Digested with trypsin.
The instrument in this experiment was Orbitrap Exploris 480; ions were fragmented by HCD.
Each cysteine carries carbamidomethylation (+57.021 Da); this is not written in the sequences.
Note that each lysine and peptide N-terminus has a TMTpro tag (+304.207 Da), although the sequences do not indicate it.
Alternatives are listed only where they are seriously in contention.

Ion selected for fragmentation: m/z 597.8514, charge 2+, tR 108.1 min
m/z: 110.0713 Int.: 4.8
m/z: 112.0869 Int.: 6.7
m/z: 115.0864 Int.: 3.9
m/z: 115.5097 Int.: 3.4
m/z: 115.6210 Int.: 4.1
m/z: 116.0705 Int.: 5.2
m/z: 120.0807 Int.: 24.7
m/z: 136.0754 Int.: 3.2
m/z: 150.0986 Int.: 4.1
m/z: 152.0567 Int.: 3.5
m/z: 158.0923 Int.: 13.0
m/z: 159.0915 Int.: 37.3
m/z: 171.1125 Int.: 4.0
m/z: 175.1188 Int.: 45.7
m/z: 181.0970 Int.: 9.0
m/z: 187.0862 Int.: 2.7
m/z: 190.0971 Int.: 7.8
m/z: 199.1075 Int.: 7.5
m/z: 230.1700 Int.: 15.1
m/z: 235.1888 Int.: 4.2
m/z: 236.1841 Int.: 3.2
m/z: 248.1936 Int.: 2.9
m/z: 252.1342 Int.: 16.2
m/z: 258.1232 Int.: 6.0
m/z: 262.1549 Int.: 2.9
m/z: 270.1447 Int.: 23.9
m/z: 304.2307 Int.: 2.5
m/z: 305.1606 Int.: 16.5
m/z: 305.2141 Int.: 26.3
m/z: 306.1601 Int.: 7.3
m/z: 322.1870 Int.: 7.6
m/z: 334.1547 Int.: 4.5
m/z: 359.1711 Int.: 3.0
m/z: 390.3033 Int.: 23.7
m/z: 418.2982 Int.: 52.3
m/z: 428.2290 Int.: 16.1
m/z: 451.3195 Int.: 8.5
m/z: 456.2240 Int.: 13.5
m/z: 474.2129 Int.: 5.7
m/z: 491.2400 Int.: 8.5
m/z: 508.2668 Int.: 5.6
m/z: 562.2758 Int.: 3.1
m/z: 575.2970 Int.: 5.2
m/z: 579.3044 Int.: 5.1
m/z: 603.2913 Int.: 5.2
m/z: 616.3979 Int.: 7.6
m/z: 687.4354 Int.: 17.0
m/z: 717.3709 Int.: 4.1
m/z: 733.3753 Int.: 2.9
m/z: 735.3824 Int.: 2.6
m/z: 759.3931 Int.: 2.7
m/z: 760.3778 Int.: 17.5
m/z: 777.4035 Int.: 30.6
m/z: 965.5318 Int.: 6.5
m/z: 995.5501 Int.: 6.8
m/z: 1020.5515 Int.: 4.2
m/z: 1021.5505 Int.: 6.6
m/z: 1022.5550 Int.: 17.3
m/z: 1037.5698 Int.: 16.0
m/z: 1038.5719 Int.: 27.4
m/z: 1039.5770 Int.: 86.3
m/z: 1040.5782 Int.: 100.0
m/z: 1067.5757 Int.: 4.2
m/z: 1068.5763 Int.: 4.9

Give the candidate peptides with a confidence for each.
IPTAWFR
Probability: 0.99

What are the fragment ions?
y(1)+ = 175.1188 | y(2)+ = 322.1870 | y(3)+ = 508.2668 | y(4)+ = 579.3044 | y(6)+ = 777.4035 | b(1)+ = 418.2982 | b(3)+ = 616.3979 | b(4)+ = 687.4354 | y(1)-NH3+ = 158.0923 | y(2)-NH3+ = 305.1606 | y(3)-NH3+ = 491.2400 | y(4)-NH3+ = 562.2758 | y(6)-H2O+ = 759.3931 | y(6)-NH3+ = 760.3778 | a(1)+ = 390.3033 | internal PTA-H2O = 252.1342 | internal PTA = 270.1447 | internal TAW = 359.1711 | internal PTAW = 456.2240 | internal PTAWF = 603.2913 | R-NH3 immonium = 112.0869 | F immonium = 120.0807 | W immonium = 159.0915 | cleaved tag = 305.2141